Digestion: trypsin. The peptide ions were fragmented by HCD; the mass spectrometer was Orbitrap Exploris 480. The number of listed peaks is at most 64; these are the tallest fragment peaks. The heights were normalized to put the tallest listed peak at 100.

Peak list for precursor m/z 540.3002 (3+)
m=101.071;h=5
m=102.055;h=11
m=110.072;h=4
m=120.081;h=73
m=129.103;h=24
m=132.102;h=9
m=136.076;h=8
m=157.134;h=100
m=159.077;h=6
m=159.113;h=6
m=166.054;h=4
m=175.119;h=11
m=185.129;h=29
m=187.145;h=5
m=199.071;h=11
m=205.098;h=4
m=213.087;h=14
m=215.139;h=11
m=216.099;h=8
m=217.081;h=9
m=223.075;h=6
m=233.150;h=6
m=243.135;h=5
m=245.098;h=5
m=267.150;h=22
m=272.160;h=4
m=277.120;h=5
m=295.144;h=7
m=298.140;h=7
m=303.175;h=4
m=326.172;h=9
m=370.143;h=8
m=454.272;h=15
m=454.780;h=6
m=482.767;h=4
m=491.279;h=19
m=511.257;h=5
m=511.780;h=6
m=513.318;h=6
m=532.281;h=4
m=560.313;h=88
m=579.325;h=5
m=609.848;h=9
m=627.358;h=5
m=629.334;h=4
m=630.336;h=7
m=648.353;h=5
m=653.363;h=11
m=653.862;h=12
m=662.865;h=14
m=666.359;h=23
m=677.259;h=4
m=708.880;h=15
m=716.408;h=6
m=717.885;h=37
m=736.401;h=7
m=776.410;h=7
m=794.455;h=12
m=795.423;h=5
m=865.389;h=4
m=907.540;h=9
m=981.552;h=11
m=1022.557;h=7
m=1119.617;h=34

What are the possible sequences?
AIESVPDLKSYLGAR
Posterior probability: 0.99

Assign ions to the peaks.
102.055	imm. E
136.076	imm. Y
157.134	a2
175.119	y1
185.129	b2
199.071	internal ES-H2O
213.087	internal PD
215.139	internal IE-CO
217.081	internal ES
243.135	internal IE
303.175	y3
326.172	internal PDL
454.272	y8²⁺
560.313	y10²⁺
579.325	y5
609.848	y11²⁺
648.353	y6-H2O
653.363	y12²⁺
653.862	y12²⁺ isotope
666.359	y6
708.880	y13-H2O²⁺
717.885	y13²⁺
794.455	y7
907.540	y8
1022.557	y9
1119.617	y10

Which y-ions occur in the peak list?
y1, y3, y5, y6, y7, y8, y9, y10, y11, y12 and y13.

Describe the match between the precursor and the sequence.
The computed m/z is 540.2982; the error is therefore +3.8 ppm.

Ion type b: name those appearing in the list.
b2.

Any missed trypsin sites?
1 skipped, after K9.